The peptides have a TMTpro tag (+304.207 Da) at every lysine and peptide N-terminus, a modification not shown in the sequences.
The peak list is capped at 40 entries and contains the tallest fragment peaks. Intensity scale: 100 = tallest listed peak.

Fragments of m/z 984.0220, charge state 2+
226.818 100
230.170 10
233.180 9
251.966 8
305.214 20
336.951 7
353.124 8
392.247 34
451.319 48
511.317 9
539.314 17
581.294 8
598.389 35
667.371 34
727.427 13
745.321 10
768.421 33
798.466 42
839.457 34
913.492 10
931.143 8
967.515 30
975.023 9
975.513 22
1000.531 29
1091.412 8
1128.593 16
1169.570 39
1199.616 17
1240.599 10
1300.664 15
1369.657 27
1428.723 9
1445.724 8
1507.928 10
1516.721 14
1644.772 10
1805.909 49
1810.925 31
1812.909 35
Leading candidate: SFQTAQSDAEFK
ID confidence: high
PTMs: only the fixed ones
Chemical formula: C75[13C]14H137N17[15N]4O28
Monoisotopic mass: 1966.0293 Da
Precursor mass error: +0.1 ppm
Bonds covered: 11 of 11
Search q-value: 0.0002
Protein's organism: Bdellovibrio bacteriovorus
Order not shown by the fragments: none
Interpreted peaks: whole tag 305.214, b1 392.247, y1 451.319, a2 511.317, b2 539.314, y2 598.389, b3 667.371, y3 727.427, b4 768.421, y4 798.466, b5 839.457, y5 913.492, b6 967.515, precursor-H2O^2 975.023, precursor-NH3^2 975.513, y6 1000.531, y7 1128.593, b8 1169.570, y8 1199.616, b9 1240.599, y9 1300.664, b10 1369.657, y10 1428.723, b11 1516.721

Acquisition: The biological source of the sample is Bdellovibrio bacteriovorus HD100. Conditions of this sample: strain: HD100 and K-12 MG1655; material: cell pellet; genotype: wild type; medium: Ca/HEPES buffer. The protease used was trypsin. The measurements were made on Orbitrap Fusion Lumos.